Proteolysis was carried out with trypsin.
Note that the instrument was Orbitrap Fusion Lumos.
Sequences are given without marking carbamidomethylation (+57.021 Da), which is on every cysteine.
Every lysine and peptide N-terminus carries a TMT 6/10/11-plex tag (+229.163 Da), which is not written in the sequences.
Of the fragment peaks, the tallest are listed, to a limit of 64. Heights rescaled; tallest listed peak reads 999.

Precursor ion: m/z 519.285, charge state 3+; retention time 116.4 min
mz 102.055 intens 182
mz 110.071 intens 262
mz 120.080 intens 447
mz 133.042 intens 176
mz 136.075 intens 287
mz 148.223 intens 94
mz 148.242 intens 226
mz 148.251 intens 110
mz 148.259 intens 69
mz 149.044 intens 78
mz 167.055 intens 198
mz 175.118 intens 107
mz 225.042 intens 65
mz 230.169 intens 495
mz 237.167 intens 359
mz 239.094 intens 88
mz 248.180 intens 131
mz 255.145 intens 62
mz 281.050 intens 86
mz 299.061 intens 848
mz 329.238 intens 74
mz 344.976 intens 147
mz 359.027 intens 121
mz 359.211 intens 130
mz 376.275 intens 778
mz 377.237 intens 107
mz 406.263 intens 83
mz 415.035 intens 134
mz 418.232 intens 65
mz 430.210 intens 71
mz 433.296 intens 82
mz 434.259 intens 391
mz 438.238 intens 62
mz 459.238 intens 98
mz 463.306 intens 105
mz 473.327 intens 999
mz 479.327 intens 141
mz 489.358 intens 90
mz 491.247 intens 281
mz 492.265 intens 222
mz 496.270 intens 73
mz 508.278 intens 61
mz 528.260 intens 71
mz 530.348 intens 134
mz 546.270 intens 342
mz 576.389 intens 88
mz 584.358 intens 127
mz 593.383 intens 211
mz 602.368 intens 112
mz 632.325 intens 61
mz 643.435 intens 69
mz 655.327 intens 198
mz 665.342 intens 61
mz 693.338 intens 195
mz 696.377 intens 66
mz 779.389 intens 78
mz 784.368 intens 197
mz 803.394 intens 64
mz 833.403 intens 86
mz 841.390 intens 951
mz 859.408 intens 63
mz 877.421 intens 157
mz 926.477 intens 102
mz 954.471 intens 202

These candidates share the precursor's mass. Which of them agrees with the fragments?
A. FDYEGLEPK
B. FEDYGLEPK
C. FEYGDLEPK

A.

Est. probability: 99%
Assigned peaks: 376.28 [y1]; 473.33 [y2]; 237.17 [y2++]; 602.37 [y3]; 377.24 [b1]; 492.27 [b2]; 655.33 [b3]; 784.37 [b4]; 841.39 [b5]; 954.47 [b6]; 584.36 [y3-H2O]; 926.48 [a6]; 102.06 [Imm-E]; 120.08 [Imm-F]; 136.08 [Imm-Y]; 230.17 [intact tag]